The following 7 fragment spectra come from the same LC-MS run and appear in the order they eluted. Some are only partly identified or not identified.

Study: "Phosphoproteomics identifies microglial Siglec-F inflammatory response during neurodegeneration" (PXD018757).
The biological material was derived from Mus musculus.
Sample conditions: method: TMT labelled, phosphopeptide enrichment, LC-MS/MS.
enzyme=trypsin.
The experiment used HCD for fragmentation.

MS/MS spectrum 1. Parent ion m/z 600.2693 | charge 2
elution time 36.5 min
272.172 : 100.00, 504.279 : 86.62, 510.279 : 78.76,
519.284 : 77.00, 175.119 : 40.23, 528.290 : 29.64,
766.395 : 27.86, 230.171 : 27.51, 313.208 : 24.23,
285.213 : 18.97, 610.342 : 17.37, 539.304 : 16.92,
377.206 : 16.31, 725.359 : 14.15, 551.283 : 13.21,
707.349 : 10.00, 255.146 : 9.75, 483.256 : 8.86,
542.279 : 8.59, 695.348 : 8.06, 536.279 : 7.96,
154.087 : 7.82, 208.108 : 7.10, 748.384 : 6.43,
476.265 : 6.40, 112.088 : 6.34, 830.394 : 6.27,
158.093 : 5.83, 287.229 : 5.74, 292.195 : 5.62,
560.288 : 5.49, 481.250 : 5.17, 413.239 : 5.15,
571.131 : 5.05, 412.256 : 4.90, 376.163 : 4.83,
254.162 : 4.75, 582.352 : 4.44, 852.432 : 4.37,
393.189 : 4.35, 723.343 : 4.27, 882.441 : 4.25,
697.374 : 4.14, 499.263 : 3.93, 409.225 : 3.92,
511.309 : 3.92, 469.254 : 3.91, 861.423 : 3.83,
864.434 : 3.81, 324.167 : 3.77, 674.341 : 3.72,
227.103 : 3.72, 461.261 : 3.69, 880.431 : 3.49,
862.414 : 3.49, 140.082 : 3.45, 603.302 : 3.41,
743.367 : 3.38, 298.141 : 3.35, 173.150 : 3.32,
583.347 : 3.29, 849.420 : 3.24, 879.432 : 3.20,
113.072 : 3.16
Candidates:
#1 [TMT6plex]-M[Oxidation]PEASS[Phospho]PR (prob. 90%)
#2 [TMT6plex]-M[Oxidation]PEAS[Phospho]SPR (prob. 5%)
Modified residues: a TMT 6/10/11-plex tag on the N-terminus, oxidation on M1 and phosphorylation on S6; Formula: C43[13C]4H80N12[15N]O19PS
Assigned peaks, taking the likeliest candidate:
272.172 : 100.00 y_2, 504.279 : 86.62 unassigned, 510.279 : 78.76 unassigned,
519.284 : 77.00 unassigned, 175.119 : 40.23 y_1, 528.290 : 29.64 unassigned,
766.395 : 27.86 unassigned, 230.171 : 27.51 cleaved tag, 313.208 : 24.23 unassigned,
285.213 : 18.97 unassigned, 610.342 : 17.37 b_4-CH4SO, 539.304 : 16.92 b_3-CH4SO,
377.206 : 16.31 b_1, 725.359 : 14.15 y_7-H3PO4, 551.283 : 13.21 prec-H3PO4 2+,
707.349 : 10.00 unassigned, 255.146 : 9.75 y_2-NH3, 483.256 : 8.86 unassigned,
542.279 : 8.59 unassigned, 695.348 : 8.06 unassigned, 536.279 : 7.96 unassigned,
154.087 : 7.82 unassigned, 208.108 : 7.10 unassigned, 748.384 : 6.43 unassigned,
476.265 : 6.40 unassigned, 112.088 : 6.34 immonium R-NH3, 830.394 : 6.27 b_6-H3PO4,
158.093 : 5.83 y_1-NH3, 287.229 : 5.74 unassigned, 292.195 : 5.62 unassigned,
560.288 : 5.49 unassigned, 481.250 : 5.17 unassigned, 413.239 : 5.15 unassigned,
571.131 : 5.05 unassigned, 412.256 : 4.90 unassigned, 376.163 : 4.83 unassigned,
254.162 : 4.75 y_2-H2O, 582.352 : 4.44 unassigned, 852.432 : 4.37 unassigned,
393.189 : 4.35 unassigned, 723.343 : 4.27 unassigned, 882.441 : 4.25 unassigned,
697.374 : 4.14 b_5-CH4SO, 499.263 : 3.93 y_5-H3PO4, 409.225 : 3.92 unassigned,
511.309 : 3.92 unassigned, 469.254 : 3.91 unassigned, 861.423 : 3.83 unassigned,
864.434 : 3.81 unassigned, 324.167 : 3.77 unassigned, 674.341 : 3.72 b_4,
227.103 : 3.72 unassigned, 461.261 : 3.69 unassigned, 880.431 : 3.49 unassigned,
862.414 : 3.49 unassigned, 140.082 : 3.45 unassigned, 603.302 : 3.41 b_3,
743.367 : 3.38 b_5-H2O, 298.141 : 3.35 int. PEA, 173.150 : 3.32 unassigned,
583.347 : 3.29 unassigned, 849.420 : 3.24 unassigned, 879.432 : 3.20 unassigned,
113.072 : 3.16 unassigned

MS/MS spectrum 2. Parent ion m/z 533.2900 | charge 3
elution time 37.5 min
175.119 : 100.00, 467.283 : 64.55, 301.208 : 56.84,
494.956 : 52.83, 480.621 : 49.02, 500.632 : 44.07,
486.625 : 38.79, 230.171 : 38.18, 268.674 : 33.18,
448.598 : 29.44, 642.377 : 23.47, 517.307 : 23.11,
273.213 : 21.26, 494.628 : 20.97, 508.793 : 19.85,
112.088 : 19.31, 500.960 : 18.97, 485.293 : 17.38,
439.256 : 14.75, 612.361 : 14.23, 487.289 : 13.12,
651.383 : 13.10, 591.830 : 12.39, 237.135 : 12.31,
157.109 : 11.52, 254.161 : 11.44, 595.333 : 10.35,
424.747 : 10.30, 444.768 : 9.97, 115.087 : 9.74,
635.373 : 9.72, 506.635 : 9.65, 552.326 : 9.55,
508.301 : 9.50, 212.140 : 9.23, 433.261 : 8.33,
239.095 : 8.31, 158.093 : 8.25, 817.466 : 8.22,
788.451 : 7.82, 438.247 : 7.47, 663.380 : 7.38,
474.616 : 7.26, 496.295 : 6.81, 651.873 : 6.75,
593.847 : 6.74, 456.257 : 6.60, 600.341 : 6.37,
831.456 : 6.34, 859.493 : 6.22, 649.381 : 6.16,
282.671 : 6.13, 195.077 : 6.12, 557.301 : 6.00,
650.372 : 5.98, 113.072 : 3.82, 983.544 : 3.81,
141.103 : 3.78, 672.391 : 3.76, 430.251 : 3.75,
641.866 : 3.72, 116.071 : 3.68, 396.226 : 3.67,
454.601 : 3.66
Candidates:
#1 [TMT6plex]-APS[Phospho]PAPRPPSRR (prob. 90%)
Modified residues: a TMT 6/10/11-plex tag on the N-terminus and phosphorylation on S3; Formula: C63[13C]4H114N22[15N]O20P
Assigned peaks:
175.119 : 100.00 y_1, 467.283 : 64.55 b_3-H3PO4, 301.208 : 56.84 b_1,
494.956 : 52.83 unassigned, 480.621 : 49.02 unassigned, 500.632 : 44.07 prec-H3PO4 3+,
486.625 : 38.79 unassigned, 230.171 : 38.18 cleaved tag, 268.674 : 33.18 unassigned,
448.598 : 29.44 unassigned, 642.377 : 23.47 unassigned, 517.307 : 23.11 y_9 2+,
273.213 : 21.26 a_1, 494.628 : 20.97 unassigned, 508.793 : 19.85 y_9-NH3 2+,
112.088 : 19.31 immonium R-NH3, 500.960 : 18.97 unassigned, 485.293 : 17.38 unassigned,
439.256 : 14.75 unassigned, 612.361 : 14.23 y_5, 487.289 : 13.12 unassigned,
651.383 : 13.10 unassigned, 591.830 : 12.39 unassigned, 237.135 : 12.31 unassigned,
157.109 : 11.52 y_1-H2O, 254.161 : 11.44 int. PR, 595.333 : 10.35 y_5-NH3,
424.747 : 10.30 y_7-NH3 2+, 444.768 : 9.97 b_7-H3PO4 2+, 115.087 : 9.74 unassigned,
635.373 : 9.72 b_5-H3PO4, 506.635 : 9.65 unassigned, 552.326 : 9.55 unassigned,
508.301 : 9.50 y_9-H2O 2+, 212.140 : 9.23 unassigned, 433.261 : 8.33 y_7 2+,
239.095 : 8.31 unassigned, 158.093 : 8.25 y_1-NH3, 817.466 : 8.22 unassigned,
788.451 : 7.82 unassigned, 438.247 : 7.47 int. RPPS, 663.380 : 7.38 unassigned,
474.616 : 7.26 unassigned, 496.295 : 6.81 unassigned, 651.873 : 6.75 unassigned,
593.847 : 6.74 unassigned, 456.257 : 6.60 unassigned, 600.341 : 6.37 y_11-H3PO4 2+,
831.456 : 6.34 unassigned, 859.493 : 6.22 unassigned, 649.381 : 6.16 unassigned,
282.671 : 6.13 unassigned, 195.077 : 6.12 unassigned, 557.301 : 6.00 unassigned,
650.372 : 5.98 unassigned, 113.072 : 3.82 unassigned, 983.544 : 3.81 unassigned,
141.103 : 3.78 unassigned, 672.391 : 3.76 unassigned, 430.251 : 3.75 unassigned,
641.866 : 3.72 unassigned, 116.071 : 3.68 unassigned, 396.226 : 3.67 unassigned,
454.601 : 3.66 unassigned

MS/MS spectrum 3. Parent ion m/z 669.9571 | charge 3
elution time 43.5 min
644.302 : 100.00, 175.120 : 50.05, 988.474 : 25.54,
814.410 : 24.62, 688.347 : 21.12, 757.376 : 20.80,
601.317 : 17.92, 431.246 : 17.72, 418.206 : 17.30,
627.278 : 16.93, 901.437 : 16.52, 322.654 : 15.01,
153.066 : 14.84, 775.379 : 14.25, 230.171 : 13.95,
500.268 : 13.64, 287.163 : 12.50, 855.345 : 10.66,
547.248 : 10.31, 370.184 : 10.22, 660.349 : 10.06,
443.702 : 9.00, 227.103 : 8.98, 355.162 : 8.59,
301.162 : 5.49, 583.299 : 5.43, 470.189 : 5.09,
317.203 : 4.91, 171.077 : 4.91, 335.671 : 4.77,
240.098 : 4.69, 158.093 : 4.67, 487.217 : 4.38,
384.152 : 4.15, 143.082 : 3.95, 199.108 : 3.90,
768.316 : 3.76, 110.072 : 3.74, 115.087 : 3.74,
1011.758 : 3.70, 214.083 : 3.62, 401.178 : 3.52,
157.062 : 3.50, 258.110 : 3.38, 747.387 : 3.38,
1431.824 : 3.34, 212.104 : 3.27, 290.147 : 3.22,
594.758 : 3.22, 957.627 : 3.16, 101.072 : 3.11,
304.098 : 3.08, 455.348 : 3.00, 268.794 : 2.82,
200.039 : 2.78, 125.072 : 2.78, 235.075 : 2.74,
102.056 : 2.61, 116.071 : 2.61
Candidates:
#1 [TMT6plex]-SNS[Phospho]TSSM[Oxidation]SSGLPEQDR (prob. 90%)
#2 [TMT6plex]-SNST[Phospho]SSM[Oxidation]SSGLPEQDR (prob. 5%)
Modified residues: a TMT 6/10/11-plex tag on the N-terminus, phosphorylation on S3 and oxidation on M7; Formula: C72[13C]4H128N22[15N]O36PS
Assigned peaks, taking the likeliest candidate:
644.302 : 100.00 y_5, 175.120 : 50.05 y_1, 988.474 : 25.54 y_9,
814.410 : 24.62 y_7, 688.347 : 21.12 b_5-H3PO4, 757.376 : 20.80 unassigned,
601.317 : 17.92 b_4-H3PO4, 431.246 : 17.72 b_2, 418.206 : 17.30 y_3,
627.278 : 16.93 y_5-NH3, 901.437 : 16.52 y_8, 322.654 : 15.01 y_5 2+,
153.066 : 14.84 unassigned, 775.379 : 14.25 b_6-H3PO4, 230.171 : 13.95 cleaved tag,
500.268 : 13.64 b_3-H3PO4, 287.163 : 12.50 unassigned, 855.345 : 10.66 b_6-H2O,
547.248 : 10.31 y_4, 370.184 : 10.22 unassigned, 660.349 : 10.06 unassigned,
443.702 : 9.00 unassigned, 227.103 : 8.98 int. PE, 355.162 : 8.59 int. PEQ,
301.162 : 5.49 unassigned, 583.299 : 5.43 unassigned, 470.189 : 5.09 int. PEQD,
317.203 : 4.91 b_1, 171.077 : 4.91 unassigned, 335.671 : 4.77 unassigned,
240.098 : 4.69 int. EQ-H2O, 158.093 : 4.67 y_1-NH3, 487.217 : 4.38 unassigned,
384.152 : 4.15 unassigned, 143.082 : 3.95 unassigned, 199.108 : 3.90 int. PE-CO,
768.316 : 3.76 b_5-H2O, 110.072 : 3.74 unassigned, 115.087 : 3.74 unassigned,
1011.758 : 3.70 unassigned, 214.083 : 3.62 unassigned, 401.178 : 3.52 y_3-NH3,
157.062 : 3.50 unassigned, 258.110 : 3.38 int. EQ, 747.387 : 3.38 unassigned,
1431.824 : 3.34 unassigned, 212.104 : 3.27 unassigned, 290.147 : 3.22 y_2,
594.758 : 3.22 unassigned, 957.627 : 3.16 unassigned, 101.072 : 3.11 immonium Q,
304.098 : 3.08 unassigned, 455.348 : 3.00 unassigned, 268.794 : 2.82 unassigned,
200.039 : 2.78 unassigned, 125.072 : 2.78 unassigned, 235.075 : 2.74 int. SM[Oxidation],
102.056 : 2.61 immonium E, 116.071 : 2.61 unassigned

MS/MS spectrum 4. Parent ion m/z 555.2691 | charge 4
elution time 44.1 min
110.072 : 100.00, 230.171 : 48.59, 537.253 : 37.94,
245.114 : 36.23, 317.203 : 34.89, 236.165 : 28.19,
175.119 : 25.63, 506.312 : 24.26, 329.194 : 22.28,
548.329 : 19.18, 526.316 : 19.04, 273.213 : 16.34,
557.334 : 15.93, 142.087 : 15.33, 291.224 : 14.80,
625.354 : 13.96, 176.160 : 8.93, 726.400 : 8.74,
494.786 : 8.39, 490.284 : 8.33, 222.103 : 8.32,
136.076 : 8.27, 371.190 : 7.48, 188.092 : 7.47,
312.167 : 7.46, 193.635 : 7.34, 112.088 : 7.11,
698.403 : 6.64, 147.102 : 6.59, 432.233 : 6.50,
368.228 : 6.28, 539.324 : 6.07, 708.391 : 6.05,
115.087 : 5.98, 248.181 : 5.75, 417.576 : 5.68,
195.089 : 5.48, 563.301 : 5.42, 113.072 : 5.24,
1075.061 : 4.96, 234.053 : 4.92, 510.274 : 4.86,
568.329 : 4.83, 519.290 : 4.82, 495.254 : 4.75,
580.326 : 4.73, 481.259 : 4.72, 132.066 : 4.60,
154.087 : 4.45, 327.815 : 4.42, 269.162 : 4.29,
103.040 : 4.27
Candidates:
#1 [TMT6plex]-SPPGGTHGS[Phospho]LK[TMT6plex]TS[Phospho]AM[Oxidation]R (prob. 50%)
#2 [TMT6plex]-SPPGGTHGS[Phospho]LK[TMT6plex]T[Phospho]SAM[Oxidation]R (prob. 25%)
#3 [TMT6plex]-SPPGGTHGSLK[TMT6plex]T[Phospho]S[Phospho]AM[Oxidation]R (prob. 10%)
Assigned peaks, taking the likeliest candidate:
110.072 : 100.00 immonium H, 230.171 : 48.59 cleaved tag, 537.253 : 37.94 unassigned,
245.114 : 36.23 unassigned, 317.203 : 34.89 b_1, 236.165 : 28.19 unassigned,
175.119 : 25.63 y_1, 506.312 : 24.26 unassigned, 329.194 : 22.28 y_3-CH4SO,
548.329 : 19.18 unassigned, 526.316 : 19.04 unassigned, 273.213 : 16.34 unassigned,
557.334 : 15.93 unassigned, 142.087 : 15.33 unassigned, 291.224 : 14.80 unassigned,
625.354 : 13.96 b_5, 176.160 : 8.93 unassigned, 726.400 : 8.74 b_6,
494.786 : 8.39 unassigned, 490.284 : 8.33 unassigned, 222.103 : 8.32 unassigned,
136.076 : 8.27 unassigned, 371.190 : 7.48 unassigned, 188.092 : 7.47 unassigned,
312.167 : 7.46 unassigned, 193.635 : 7.34 unassigned, 112.088 : 7.11 immonium R-NH3,
698.403 : 6.64 a_6, 147.102 : 6.59 unassigned, 432.233 : 6.50 b_7 2+,
368.228 : 6.28 unassigned, 539.324 : 6.07 unassigned, 708.391 : 6.05 b_6-H2O,
115.087 : 5.98 unassigned, 248.181 : 5.75 unassigned, 417.576 : 5.68 unassigned,
195.089 : 5.48 unassigned, 563.301 : 5.42 unassigned, 113.072 : 5.24 unassigned,
1075.061 : 4.96 unassigned, 234.053 : 4.92 unassigned, 510.274 : 4.86 unassigned,
568.329 : 4.83 b_4, 519.290 : 4.82 unassigned, 495.254 : 4.75 b_9-H3PO4 2+,
580.326 : 4.73 unassigned, 481.259 : 4.72 unassigned, 132.066 : 4.60 unassigned,
154.087 : 4.45 unassigned, 327.815 : 4.42 unassigned, 269.162 : 4.29 unassigned,
103.040 : 4.27 unassigned

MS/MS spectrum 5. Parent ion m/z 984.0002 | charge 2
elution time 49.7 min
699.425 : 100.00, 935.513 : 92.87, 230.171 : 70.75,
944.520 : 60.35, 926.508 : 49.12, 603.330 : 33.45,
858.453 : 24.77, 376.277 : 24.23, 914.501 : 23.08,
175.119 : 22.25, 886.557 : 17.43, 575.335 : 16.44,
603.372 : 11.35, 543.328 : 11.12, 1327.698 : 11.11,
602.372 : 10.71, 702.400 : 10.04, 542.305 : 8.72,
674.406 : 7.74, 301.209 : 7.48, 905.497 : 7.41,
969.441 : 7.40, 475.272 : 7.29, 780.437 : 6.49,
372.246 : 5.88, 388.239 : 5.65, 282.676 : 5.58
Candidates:
#1 [TMT6plex]-GTSQVSS[Phospho]PSQPPEK[TMT6plex] (prob. 50%)
#2 [TMT6plex]-GTSQVS[Phospho]SPSQPPEK[TMT6plex] (prob. 40%)
#3 [TMT6plex]-GTSQVSSPS[Phospho]QPPEK[TMT6plex] (prob. 5%)
Assigned peaks, taking the likeliest candidate:
699.425 : 100.00 y_4, 935.513 : 92.87 unassigned, 230.171 : 70.75 cleaved tag,
944.520 : 60.35 unassigned, 926.508 : 49.12 unassigned, 603.330 : 33.45 b_4,
858.453 : 24.77 b_7-H3PO4, 376.277 : 24.23 y_1, 914.501 : 23.08 unassigned,
175.119 : 22.25 unassigned, 886.557 : 17.43 unassigned, 575.335 : 16.44 a_4,
603.372 : 11.35 unassigned, 543.328 : 11.12 unassigned, 1327.698 : 11.11 unassigned,
602.372 : 10.71 y_3, 702.400 : 10.04 b_5, 542.305 : 8.72 unassigned,
674.406 : 7.74 a_5, 301.209 : 7.48 unassigned, 905.497 : 7.41 unassigned,
969.441 : 7.40 unassigned, 475.272 : 7.29 b_3, 780.437 : 6.49 unassigned,
372.246 : 5.88 unassigned, 388.239 : 5.65 b_2, 282.676 : 5.58 unassigned

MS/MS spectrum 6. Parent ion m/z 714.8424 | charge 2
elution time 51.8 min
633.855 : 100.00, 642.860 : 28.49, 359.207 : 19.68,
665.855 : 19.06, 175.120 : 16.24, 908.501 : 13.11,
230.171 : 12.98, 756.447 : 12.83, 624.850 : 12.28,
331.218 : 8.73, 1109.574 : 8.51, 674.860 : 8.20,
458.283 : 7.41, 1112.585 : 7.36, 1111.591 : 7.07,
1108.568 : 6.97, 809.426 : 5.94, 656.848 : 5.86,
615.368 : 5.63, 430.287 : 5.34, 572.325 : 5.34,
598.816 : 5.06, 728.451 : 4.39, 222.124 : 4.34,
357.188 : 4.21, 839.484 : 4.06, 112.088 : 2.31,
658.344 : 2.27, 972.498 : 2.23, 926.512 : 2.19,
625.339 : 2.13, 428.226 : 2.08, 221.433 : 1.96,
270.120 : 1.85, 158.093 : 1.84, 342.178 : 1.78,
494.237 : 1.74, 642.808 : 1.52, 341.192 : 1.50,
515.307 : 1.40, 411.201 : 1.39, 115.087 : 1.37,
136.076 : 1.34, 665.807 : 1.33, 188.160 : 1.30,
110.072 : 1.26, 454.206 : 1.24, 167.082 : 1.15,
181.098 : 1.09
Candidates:
#1 [TMT6plex]-EVGGALM[Oxidation]S[Phospho]PSR (prob. 90%)
#2 [TMT6plex]-EVGGALM[Oxidation]SPS[Phospho]R (prob. 5%)
Modified residues: a TMT 6/10/11-plex tag on the N-terminus, oxidation on M7 and phosphorylation on S8; Formula: C53[13C]4H99N15[15N]O22PS
Assigned peaks, taking the likeliest candidate:
633.855 : 100.00 unassigned, 642.860 : 28.49 unassigned, 359.207 : 19.68 unassigned,
665.855 : 19.06 prec-H3PO4 2+, 175.120 : 16.24 y_1, 908.501 : 13.11 unassigned,
230.171 : 12.98 cleaved tag, 756.447 : 12.83 b_6, 624.850 : 12.28 unassigned,
331.218 : 8.73 a_1, 1109.574 : 8.51 unassigned, 674.860 : 8.20 unassigned,
458.283 : 7.41 b_2, 1112.585 : 7.36 unassigned, 1111.591 : 7.07 unassigned,
1108.568 : 6.97 unassigned, 809.426 : 5.94 unassigned, 656.848 : 5.86 unassigned,
615.368 : 5.63 unassigned, 430.287 : 5.34 a_2, 572.325 : 5.34 b_4,
598.816 : 5.06 unassigned, 728.451 : 4.39 a_6, 222.124 : 4.34 unassigned,
357.188 : 4.21 unassigned, 839.484 : 4.06 b_7-CH4SO, 112.088 : 2.31 immonium R-NH3,
658.344 : 2.27 unassigned, 972.498 : 2.23 b_8-H3PO4, 926.512 : 2.19 unassigned,
625.339 : 2.13 unassigned, 428.226 : 2.08 y_4-H3PO4, 221.433 : 1.96 unassigned,
270.120 : 1.85 unassigned, 158.093 : 1.84 y_1-NH3, 342.178 : 1.78 y_3-NH3,
494.237 : 1.74 unassigned, 642.808 : 1.52 unassigned, 341.192 : 1.50 y_3-H2O,
515.307 : 1.40 b_3, 411.201 : 1.39 unassigned, 115.087 : 1.37 unassigned,
136.076 : 1.34 unassigned, 665.807 : 1.33 unassigned, 188.160 : 1.30 unassigned,
110.072 : 1.26 unassigned, 454.206 : 1.24 unassigned, 167.082 : 1.15 unassigned,
181.098 : 1.09 unassigned

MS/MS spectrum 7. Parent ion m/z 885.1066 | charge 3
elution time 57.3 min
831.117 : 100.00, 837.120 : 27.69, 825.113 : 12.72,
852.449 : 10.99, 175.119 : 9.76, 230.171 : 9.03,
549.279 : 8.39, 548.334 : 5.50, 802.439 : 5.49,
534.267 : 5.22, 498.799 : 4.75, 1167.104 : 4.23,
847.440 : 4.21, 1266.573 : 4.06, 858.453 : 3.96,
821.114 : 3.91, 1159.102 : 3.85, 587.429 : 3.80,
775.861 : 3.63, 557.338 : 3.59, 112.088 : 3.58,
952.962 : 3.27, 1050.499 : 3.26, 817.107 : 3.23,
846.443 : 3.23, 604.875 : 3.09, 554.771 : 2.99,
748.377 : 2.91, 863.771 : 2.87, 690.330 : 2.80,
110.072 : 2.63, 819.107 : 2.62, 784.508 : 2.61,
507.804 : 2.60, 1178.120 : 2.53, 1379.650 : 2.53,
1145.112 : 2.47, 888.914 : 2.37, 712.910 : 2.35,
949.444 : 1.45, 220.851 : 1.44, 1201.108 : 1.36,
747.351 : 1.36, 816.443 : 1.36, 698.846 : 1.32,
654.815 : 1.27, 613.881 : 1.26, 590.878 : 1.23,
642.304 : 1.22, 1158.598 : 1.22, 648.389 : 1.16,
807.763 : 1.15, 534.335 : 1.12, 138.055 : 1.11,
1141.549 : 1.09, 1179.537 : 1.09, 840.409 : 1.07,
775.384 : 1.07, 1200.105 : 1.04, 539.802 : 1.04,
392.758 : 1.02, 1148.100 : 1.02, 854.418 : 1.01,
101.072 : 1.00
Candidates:
#1 [TMT6plex]-K[TMT6plex]AGS[Phospho]M[Oxidation]EVLSETSSSRPGGYR (prob. 90%)
Modified residues: a TMT 6/10/11-plex tag on the N-terminus, a TMT 6/10/11-plex tag on K1, phosphorylation on S4 and oxidation on M5; Formula: C102[13C]8H184N29[15N]2O40PS
Assigned peaks:
831.117 : 100.00 unassigned, 837.120 : 27.69 unassigned, 825.113 : 12.72 unassigned,
852.449 : 10.99 prec-H3PO4 3+, 175.119 : 9.76 y_1, 230.171 : 9.03 cleaved tag,
549.279 : 8.39 y_5, 548.334 : 5.50 unassigned, 802.439 : 5.49 unassigned,
534.267 : 5.22 y_10 2+, 498.799 : 4.75 unassigned, 1167.104 : 4.23 unassigned,
847.440 : 4.21 unassigned, 1266.573 : 4.06 y_12-NH3, 858.453 : 3.96 unassigned,
821.114 : 3.91 unassigned, 1159.102 : 3.85 unassigned, 587.429 : 3.80 b_1,
775.861 : 3.63 unassigned, 557.338 : 3.59 unassigned, 112.088 : 3.58 immonium R-NH3,
952.962 : 3.27 unassigned, 1050.499 : 3.26 y_10-NH3, 817.107 : 3.23 unassigned,
846.443 : 3.23 unassigned, 604.875 : 3.09 unassigned, 554.771 : 2.99 unassigned,
748.377 : 2.91 y_14 2+, 863.771 : 2.87 prec-CH4SO 3+, 690.330 : 2.80 y_13-NH3 2+,
110.072 : 2.63 unassigned, 819.107 : 2.62 unassigned, 784.508 : 2.61 b_4-H3PO4,
507.804 : 2.60 unassigned, 1178.120 : 2.53 unassigned, 1379.650 : 2.53 y_13-NH3,
1145.112 : 2.47 unassigned, 888.914 : 2.37 unassigned, 712.910 : 2.35 unassigned,
949.444 : 1.45 y_9-NH3, 220.851 : 1.44 unassigned, 1201.108 : 1.36 unassigned,
747.351 : 1.36 unassigned, 816.443 : 1.36 unassigned, 698.846 : 1.32 y_13 2+,
654.815 : 1.27 unassigned, 613.881 : 1.26 unassigned, 590.878 : 1.23 unassigned,
642.304 : 1.22 y_12 2+, 1158.598 : 1.22 unassigned, 648.389 : 1.16 unassigned,
807.763 : 1.15 unassigned, 534.335 : 1.12 unassigned, 138.055 : 1.11 unassigned,
1141.549 : 1.09 b_6-NH3, 1179.537 : 1.09 y_11-NH3, 840.409 : 1.07 unassigned,
775.384 : 1.07 y_7-NH3, 1200.105 : 1.04 unassigned, 539.802 : 1.04 unassigned,
392.758 : 1.02 b_4-H3PO4 2+, 1148.100 : 1.02 unassigned, 854.418 : 1.01 unassigned,
101.072 : 1.00 unassigned